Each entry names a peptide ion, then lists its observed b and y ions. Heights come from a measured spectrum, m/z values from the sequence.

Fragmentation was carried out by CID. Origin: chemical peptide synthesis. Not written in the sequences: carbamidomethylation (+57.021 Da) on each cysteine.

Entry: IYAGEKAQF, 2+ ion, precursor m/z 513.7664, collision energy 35
	166.086 = 5.0 <y1>
	277.155 = 39.0 <b2>
	294.145 = 1.0 <y2>
	348.192 = 11.0 <b3>
	375.693 = 2.0 <y7++>
	405.213 = 2.0 <b4>
	431.227 = 12.0 <b8++>
	457.224 = 6.0 <y8++>
	493.277 = 4.0 <y4>
	534.256 = 3.0 <b5>
	622.320 = 3.0 <y5>
	662.351 = 2.0 <b6>
	679.341 = 24.0 <y6>
	733.388 = 8.0 <b7>
	750.378 = 100.0 <y7>
	861.446 = 17.0 <b8>
	913.441 = 5.0 <y8>

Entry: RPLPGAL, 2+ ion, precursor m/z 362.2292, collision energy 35
	132.102 = 33.0 <y1>
	203.139 = 4.0 <y2>
	232.653 = 2.0 <b4++>
	254.161 = 73.0 <b2>
	296.682 = 27.0 <b6++>
	357.213 = 24.0 <y4>
	367.245 = 13.0 <b3>
	464.298 = 2.0 <b4>
	470.297 = 74.0 <y5>
	521.319 = 5.0 <b5>
	592.357 = 100.0 <b6>

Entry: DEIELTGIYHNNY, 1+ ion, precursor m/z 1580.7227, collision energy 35
	547.226 = 36.0 <y4>
	600.288 = 2.0 <b5>
	701.335 = 4.0 <b6>
	710.289 = 68.0 <y5>
	758.357 = 11.0 <b7>
	823.373 = 10.0 <y6>
	871.441 = 21.0 <b8>
	880.395 = 50.0 <y7>
	981.442 = 43.0 <y8>
	1034.504 = 19.0 <b9>
	1094.526 = 43.0 <y9>
	1171.563 = 85.0 <b10>
	1223.569 = 26.0 <y10>
	1285.606 = 100.0 <b11>
	1336.653 = 48.0 <y11>
	1399.649 = 86.0 <b12>
	1465.696 = 54.0 <y12>

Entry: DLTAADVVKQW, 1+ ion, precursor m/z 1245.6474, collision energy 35
	401.203 = 1.0 <b4>
	461.251 = 15.0 <y3>
	472.240 = 5.0 <b5>
	560.319 = 11.0 <y4>
	587.267 = 9.0 <b6>
	659.388 = 8.0 <y5>
	686.336 = 31.0 <b7>
	774.414 = 4.0 <y6>
	785.404 = 25.0 <b8>
	845.452 = 4.0 <y7>
	913.499 = 4.0 <b9>
	916.489 = 3.0 <y8>
	1017.536 = 4.0 <y9>
	1041.557 = 100.0 <b10>
	1130.620 = 10.0 <y10>

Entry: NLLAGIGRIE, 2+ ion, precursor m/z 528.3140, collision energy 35
	228.134 = 19.1 <b2>
	261.145 = 14.7 <y2>
	341.218 = 63.2 <b3>
	398.245 = 19.1 <b8++>
	412.255 = 42.7 <b4>
	414.751 = 22.1 <y8++>
	417.246 = 13.2 <y3>
	454.787 = 14.7 <b9++>
	469.277 = 13.2 <b5>
	471.293 = 13.2 <y9++>
	474.267 = 76.5 <y4>
	582.361 = 38.2 <b6>
	587.351 = 16.2 <y5>
	639.382 = 4.4 <b7>
	644.373 = 82.4 <y6>
	715.410 = 100.0 <y7>
	795.484 = 30.9 <b8>
	828.494 = 54.4 <y8>
	908.568 = 23.5 <b9>

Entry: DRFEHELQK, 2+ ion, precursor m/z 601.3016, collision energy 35
	272.135 = 2.0 <b2>
	275.171 = 5.0 <y2>
	343.156 = 3.0 <b5++>
	388.255 = 15.0 <y3>
	407.678 = 23.0 <b6++>
	419.204 = 1.0 <b3>
	464.220 = 28.0 <b7++>
	517.298 = 7.0 <y4>
	528.249 = 49.0 <b8++>
	543.788 = 100.0 <y8++>
	548.246 = 20.0 <b4>
	654.357 = 13.0 <y5>
	685.305 = 20.0 <b5>
	783.400 = 2.0 <y6>
	814.348 = 34.0 <b6>
	927.432 = 38.0 <b7>
	930.468 = 5.0 <y7>
	1055.490 = 21.0 <b8>

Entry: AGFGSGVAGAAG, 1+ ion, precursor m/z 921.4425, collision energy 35
	445.241 = 2.1 <y6>
	502.262 = 3.1 <y7>
	576.278 = 10.4 <b7>
	589.294 = 2.1 <y8>
	646.315 = 6.2 <y9>
	647.315 = 17.7 <b8>
	704.336 = 8.3 <b9>
	775.373 = 65.6 <b10>
	793.384 = 8.3 <y10>
	846.410 = 100.0 <b11>
	850.405 = 1.0 <y11>

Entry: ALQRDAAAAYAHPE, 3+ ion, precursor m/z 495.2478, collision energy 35
	148.060 = 9.0 <y1>
	185.128 = 4.0 <b2>
	227.108 = 1.0 <y4++>
	235.148 = 4.0 <b4++>
	245.113 = 9.0 <y2>
	308.640 = 6.0 <y5++>
	313.187 = 3.0 <b3>
	328.180 = 3.0 <b6++>
	344.158 = 10.0 <y6++>
	363.698 = 18.0 <b7++>
	379.677 = 19.0 <y7++>
	382.172 = 6.0 <y3>
	399.217 = 32.0 <b8++>
	415.196 = 6.0 <y8++>
	434.735 = 48.0 <b9++>
	450.714 = 10.0 <y9++>
	453.209 = 32.0 <y4>
	469.288 = 11.0 <b4>
	508.228 = 3.0 <y10++>
	516.267 = 28.0 <b10++>
	551.786 = 7.0 <b11++>
	584.315 = 9.0 <b5>
	586.278 = 14.0 <y11++>
	616.273 = 54.0 <y5>
	620.315 = 52.0 <b12++>
	650.307 = 12.0 <y12++>
	655.352 = 9.0 <b6>
	668.841 = 100.0 <b13++>
	687.310 = 30.0 <y6>
	706.849 = 2.0 <y13++>
	726.389 = 12.0 <b7>
	758.347 = 9.0 <y7>
	797.426 = 7.0 <b8>
	829.384 = 1.0 <y8>
	868.464 = 6.0 <b9>

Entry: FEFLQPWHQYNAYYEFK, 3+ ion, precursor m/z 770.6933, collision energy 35
	277.118 = 8.0 <b2>
	424.187 = 8.0 <b3>
	537.271 = 5.0 <b4>
	586.287 = 2.0 <y4>
	665.329 = 10.0 <b5>
	681.809 = 6.0 <y10++>
	688.825 = 1.0 <b10++>
	749.350 = 3.0 <y5>
	820.388 = 2.0 <y6>
	823.375 = 82.0 <y12++>
	887.405 = 15.0 <y13++>
	934.430 = 3.0 <y7>
	943.947 = 10.0 <y14++>
	944.428 = 21.0 <b14++>
	1008.949 = 3.0 <b15++>
	1017.481 = 100.0 <y15++>
	1082.002 = 5.0 <y16++>
	1097.494 = 1.0 <y8>